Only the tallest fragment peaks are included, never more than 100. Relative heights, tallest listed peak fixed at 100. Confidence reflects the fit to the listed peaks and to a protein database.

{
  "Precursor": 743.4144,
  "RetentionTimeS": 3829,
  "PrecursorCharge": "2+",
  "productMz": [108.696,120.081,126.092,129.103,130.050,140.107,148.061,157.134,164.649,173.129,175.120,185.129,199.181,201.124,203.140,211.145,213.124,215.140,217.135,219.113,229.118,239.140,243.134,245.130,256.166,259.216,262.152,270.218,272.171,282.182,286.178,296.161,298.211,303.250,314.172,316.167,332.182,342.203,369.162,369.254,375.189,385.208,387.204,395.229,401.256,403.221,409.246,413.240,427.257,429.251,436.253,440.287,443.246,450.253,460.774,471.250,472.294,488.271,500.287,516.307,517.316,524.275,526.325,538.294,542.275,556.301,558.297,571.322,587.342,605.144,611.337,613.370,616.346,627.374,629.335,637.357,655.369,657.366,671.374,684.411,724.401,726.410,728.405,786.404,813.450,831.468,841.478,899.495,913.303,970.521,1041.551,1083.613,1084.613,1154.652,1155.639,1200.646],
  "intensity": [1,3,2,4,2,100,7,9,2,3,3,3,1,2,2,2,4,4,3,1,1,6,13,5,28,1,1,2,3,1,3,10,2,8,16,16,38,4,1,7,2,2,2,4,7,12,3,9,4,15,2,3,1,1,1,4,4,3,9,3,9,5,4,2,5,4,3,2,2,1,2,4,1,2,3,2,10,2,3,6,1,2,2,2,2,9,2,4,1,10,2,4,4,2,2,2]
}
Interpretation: IEVEK[Propionyl]PFAIAK[Propionyl]E [0.90]
Chemical formula: C70H112N14O21
Calculated mass: 1484.8126 Da
Share of listed intensity explained: 48%
Bond coverage: 9 of 11
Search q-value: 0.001
Stretches of unproven order: I1-E2, P6-F7
Peaks accounted for: F immonium = 120.081; y_1-H2O = 130.050; y_1 = 148.061; a_2 = 215.140; b_2 = 243.134; internal AIA = 256.166; y_2-H2O = 314.172; internal PFA = 316.167; y_2 = 332.182; b_3 = 342.203; internal IAK[Propionyl] = 369.254; y_3-H2O = 385.208; internal VEK[Propionyl]-H2O = 395.229; y_3 = 403.221; internal VEK[Propionyl] = 413.240; internal K[Propionyl]PF = 429.251; internal AIAK[Propionyl] = 440.287; b_7^2 = 450.253; b_4 = 471.250; internal K[Propionyl]PFA = 500.287; y_4 = 516.307; internal EK[Propionyl]PF = 558.297; y_5 = 587.342; a_5 = 627.374; b_5-H2O = 637.357; b_5 = 655.369; internal PFAIAK[Propionyl] = 684.411; y_7-H2O = 813.450; y_7 = 831.468; b_7 = 899.495; b_8 = 970.521; b_9 = 1083.613; b_9+i = 1084.613; b_10 = 1154.652

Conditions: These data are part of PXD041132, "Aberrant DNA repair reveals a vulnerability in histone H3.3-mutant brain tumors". The sample was taken from Homo sapiens. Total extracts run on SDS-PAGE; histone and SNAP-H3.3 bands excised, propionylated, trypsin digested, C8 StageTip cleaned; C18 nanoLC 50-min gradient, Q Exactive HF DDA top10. The protein sample was treated with trypsin for digestion. Run on Q Exactive HF, fragmented with HCD.